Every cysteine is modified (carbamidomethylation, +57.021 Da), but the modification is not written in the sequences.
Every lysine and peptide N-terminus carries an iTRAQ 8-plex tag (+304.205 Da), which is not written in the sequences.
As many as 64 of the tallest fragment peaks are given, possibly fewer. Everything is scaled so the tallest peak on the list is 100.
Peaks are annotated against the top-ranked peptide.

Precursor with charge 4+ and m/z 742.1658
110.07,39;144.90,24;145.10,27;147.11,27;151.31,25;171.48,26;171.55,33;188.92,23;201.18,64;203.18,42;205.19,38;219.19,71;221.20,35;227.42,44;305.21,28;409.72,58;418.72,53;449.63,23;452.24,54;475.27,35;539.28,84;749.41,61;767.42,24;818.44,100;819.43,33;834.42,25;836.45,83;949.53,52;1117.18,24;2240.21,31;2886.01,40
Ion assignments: y7²⁺ (767.42), b1 +M[Oxidation] (452.24), b2 +S (539.28), b4 +PL (749.41), b5 +S (836.45), b6 +I (949.53), b5-H2O (818.44)
Proposed sequence: M[Oxidation]SPLSIVTALVDKIDM[Oxidation]CK
P(correct): 90%
PTMs: oxidation on M1 and oxidation on M16
Explained intensity: 35%
Backbone bonds with an ion: 6 of 17
Taxon: Capra hircus
Measured neutral mass: 2964.634 Da

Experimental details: The sample was sourced from Capra hircus. Recorded for this sample: strain: Anhui white goat; material: ovary; itraq mix: prepubertal and pubertal ovaries. Enzyme: trypsin. The instrument was Q Exactive HF.